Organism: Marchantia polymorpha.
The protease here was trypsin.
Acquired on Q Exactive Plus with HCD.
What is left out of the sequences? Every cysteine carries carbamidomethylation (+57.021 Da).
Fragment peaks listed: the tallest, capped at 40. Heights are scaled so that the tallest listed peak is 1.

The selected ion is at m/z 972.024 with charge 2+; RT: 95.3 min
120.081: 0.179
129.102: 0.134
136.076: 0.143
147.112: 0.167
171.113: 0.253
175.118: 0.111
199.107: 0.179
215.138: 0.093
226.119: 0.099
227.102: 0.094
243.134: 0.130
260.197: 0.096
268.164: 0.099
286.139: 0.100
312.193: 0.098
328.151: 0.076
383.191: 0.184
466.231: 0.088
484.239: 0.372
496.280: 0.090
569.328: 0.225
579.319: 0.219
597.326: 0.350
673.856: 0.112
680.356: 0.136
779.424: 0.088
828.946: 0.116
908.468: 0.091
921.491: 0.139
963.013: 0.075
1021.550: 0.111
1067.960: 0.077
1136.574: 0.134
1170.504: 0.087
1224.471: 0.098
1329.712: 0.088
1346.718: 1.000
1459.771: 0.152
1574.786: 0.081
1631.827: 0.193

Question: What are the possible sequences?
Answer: TPLGDLPIDLEVYQELK (0.99)

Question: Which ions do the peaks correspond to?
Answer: y1-H2O at 129.102, imm. Y at 136.076, y1 at 147.112, a2 at 171.113, b2 at 199.107, internal-LE-CO at 215.138, internal-LE at 243.134, y2 at 260.197, internal-PLG at 268.164, internal-LGD at 286.139, b3 at 312.193, internal-PLGD at 383.191, b5-H2O at 466.231, b5 at 484.239, a6 at 569.328, b6-H2O at 579.319, b6 at 597.326, y11++ at 673.856, y5 at 680.356, y6 at 779.424, y7 at 908.468, y16++ at 921.491, precursor-H2O++ at 963.013, y8 at 1021.550, y9 at 1136.574, y11-NH3 at 1329.712, y11 at 1346.718, y12 at 1459.771, y14 at 1631.827